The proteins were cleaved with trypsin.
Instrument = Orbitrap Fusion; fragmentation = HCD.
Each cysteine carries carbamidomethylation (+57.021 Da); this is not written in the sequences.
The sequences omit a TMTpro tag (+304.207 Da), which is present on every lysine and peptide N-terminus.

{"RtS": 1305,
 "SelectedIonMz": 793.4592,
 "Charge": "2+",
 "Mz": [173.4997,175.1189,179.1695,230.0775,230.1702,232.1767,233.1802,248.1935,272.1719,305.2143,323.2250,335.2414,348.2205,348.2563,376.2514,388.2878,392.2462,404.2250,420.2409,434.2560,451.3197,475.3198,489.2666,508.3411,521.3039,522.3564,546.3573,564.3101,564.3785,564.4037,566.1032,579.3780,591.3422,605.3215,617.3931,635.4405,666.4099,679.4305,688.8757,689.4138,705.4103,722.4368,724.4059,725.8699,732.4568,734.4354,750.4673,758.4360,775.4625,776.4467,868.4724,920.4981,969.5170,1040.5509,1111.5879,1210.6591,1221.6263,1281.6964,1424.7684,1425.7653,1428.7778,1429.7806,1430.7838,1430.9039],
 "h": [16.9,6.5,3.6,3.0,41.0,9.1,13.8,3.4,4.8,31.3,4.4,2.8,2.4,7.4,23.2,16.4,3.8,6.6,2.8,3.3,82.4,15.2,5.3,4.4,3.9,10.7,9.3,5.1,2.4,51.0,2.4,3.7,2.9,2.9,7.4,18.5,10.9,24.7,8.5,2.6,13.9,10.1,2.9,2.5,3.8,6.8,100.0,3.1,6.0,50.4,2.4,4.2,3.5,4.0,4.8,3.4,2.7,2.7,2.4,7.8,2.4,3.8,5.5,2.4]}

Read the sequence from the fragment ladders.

The precursor sits at m/z 793.4592 with charge 2+, so the neutral mass is 1584.904 Da.

y ladder as read from the C-terminus, with water plus a proton (19.018) as the base:
y1 451.3197: +432.3019 = K(+304.21)
y2 522.3564: +71.0367 = A
y3 579.3780: +57.0216 = G
y4 666.4099: +87.0319 = S
y6 868.4724: +202.0625 = perhaps A + M, or D + S (order unknown)
y7 969.5170: +101.0446 = T
y8 1040.5509: +71.0339 = A
y9 1111.5879: +71.0370 = A
y10 1210.6591: +99.0712 = V
Mass difference, last y ion to MH+: 375.25 = A with the terminal +304.21

The b ladder begins at 1.007 (a proton) and is read from the N-terminus:
b1 376.2514: +375.2441 = A with the terminal +304.21
b2 475.3198: +99.0684 = V
b3 546.3573: +71.0375 = A
b4 617.3931: +71.0358 = A
b ion 920.4981: +303.1050 = residues not identified by this step

Combined: AVAAT<gap 202.0625>SGAK. These steps give only the mass of each gap.

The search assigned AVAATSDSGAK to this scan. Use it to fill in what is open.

SD accounts for the 202.0625 gap (calc. 202.059).
Its calculated mass is 1584.897 Da, and the precursor gives 1584.904.

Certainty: probable
What each peak is:
305.21  whole tag
348.26  a_1
376.25  b_1
451.32  y_1
475.32  b_2
522.36  y_2
546.36  b_3
579.38  y_3
617.39  b_4
666.41  y_4
868.47  y_6
920.50  b_7
969.52  y_7
1040.55  y_8
1111.59  y_9
1210.66  y_10